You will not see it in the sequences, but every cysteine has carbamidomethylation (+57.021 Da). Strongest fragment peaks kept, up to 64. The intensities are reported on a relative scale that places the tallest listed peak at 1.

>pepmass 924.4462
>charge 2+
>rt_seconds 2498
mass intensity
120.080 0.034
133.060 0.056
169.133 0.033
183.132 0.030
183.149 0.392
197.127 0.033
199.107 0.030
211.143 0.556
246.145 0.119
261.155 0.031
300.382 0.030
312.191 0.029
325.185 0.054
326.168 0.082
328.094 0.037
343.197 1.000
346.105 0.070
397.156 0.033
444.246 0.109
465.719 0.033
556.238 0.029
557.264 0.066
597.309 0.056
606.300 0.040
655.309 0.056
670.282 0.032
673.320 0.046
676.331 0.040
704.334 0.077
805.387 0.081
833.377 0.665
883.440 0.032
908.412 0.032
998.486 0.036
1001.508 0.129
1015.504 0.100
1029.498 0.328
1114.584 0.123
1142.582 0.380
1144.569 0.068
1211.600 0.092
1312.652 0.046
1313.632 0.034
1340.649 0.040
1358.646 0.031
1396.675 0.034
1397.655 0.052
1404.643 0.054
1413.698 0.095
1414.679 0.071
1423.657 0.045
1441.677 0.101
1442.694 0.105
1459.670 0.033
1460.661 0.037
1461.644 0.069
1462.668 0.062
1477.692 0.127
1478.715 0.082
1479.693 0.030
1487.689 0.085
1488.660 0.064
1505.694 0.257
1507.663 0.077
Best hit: GIDRDFEPVLS[Formyl]M[Oxidation]TPLN (85%)
Elemental formula: C80H126N20O28S | Precursor mass error: +0.4 ppm | Backbone bonds with an ion: 10 of 15 | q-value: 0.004 | Species: Arabidopsis thaliana | Order taken from the database: G1-D5, S11-M12
Peak assignments:
343.20  y3
833.38  b7
211.14  int(PL)
183.15  int(PL-28)
1142.58  b10
1029.50  b9
1505.69  b13
1001.51  a9
1477.69  a13
1114.58  a10
246.15  y2
444.25  y4
1015.50  y9
1487.69  b13-18
326.17  y3-17
805.39  a7
704.33  b6
557.26  b5
1488.66  b13-17
133.06  y1
325.19  y3-18
1404.64  b12
673.32  int(PVLS[Formyl]M[Oxidation]T)
1340.65  b12-64
998.49  y9-17
120.08  imm(F)
169.13  int(PV-28)
465.72  b8(2+)
197.13  int(PV)
199.11  int(TP)
312.19  int(TPL)

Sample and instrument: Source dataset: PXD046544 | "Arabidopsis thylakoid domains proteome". Organism(s): Arabidopsis thaliana. Thylakoids from rosettes solubilised with digitonin, fractions pelleted by differential centrifugation; short SDS-PAGE, in-gel trypsin digestion; C18 nanoLC 60 min gradient, Q Exactive HF data-dependent MS/MS, iRT peptides spiked. Digestion: trypsin. Tandem mass spectra were obtained by HCD.